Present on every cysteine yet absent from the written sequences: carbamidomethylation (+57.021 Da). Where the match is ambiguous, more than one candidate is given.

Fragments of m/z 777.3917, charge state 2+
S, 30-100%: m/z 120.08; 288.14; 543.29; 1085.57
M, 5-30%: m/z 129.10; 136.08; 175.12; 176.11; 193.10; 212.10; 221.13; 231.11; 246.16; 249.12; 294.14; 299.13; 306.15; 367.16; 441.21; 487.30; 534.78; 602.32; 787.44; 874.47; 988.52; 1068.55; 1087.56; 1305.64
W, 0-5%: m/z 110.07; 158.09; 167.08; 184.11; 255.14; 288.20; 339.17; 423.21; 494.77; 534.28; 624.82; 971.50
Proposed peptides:
#1 FTGYPNSGKDQIAR [0.99]
Matched intensity: 86%; Cleavages seen: 10 of 13; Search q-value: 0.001; Protein: Sulfate adenylyltransferase (cys-11, Q7SE75); Residues: 401-414; Observed mass: 1552.769 Da
Marked peaks:
ion	m/z
F immonium	120.08
Y immonium	136.08
y1-NH3+	158.09
y1+	175.12
int PN-CO	184.11
int PN	212.10
a2+	221.13
b2-H2O+	231.11
y2+	246.16
b2+	249.12
b3-H2O+	288.14
int PNS	299.13
b3+	306.15
y4+	487.30
y9++	494.77
y10-H2O++	534.28
y10-NH3++	534.78
y10++	543.29
y5+	602.32
y11++	624.82
y7+	787.44
y8+	874.47
y9-NH3+	971.50
y9+	988.52
y10-NH3+	1068.55
y10+	1085.57
y12+	1305.64

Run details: The sample was obtained from Neurospora crassa. Recorded for this sample: strain: FGSC 2489; genotype: wild type; medium: Vogel's salts, pre-grown on 2% sucrose; treatment: D-xylose; dose: 2 mM; time: 2 minute. The proteins underwent trypsin digestion. Instrument: Q Exactive.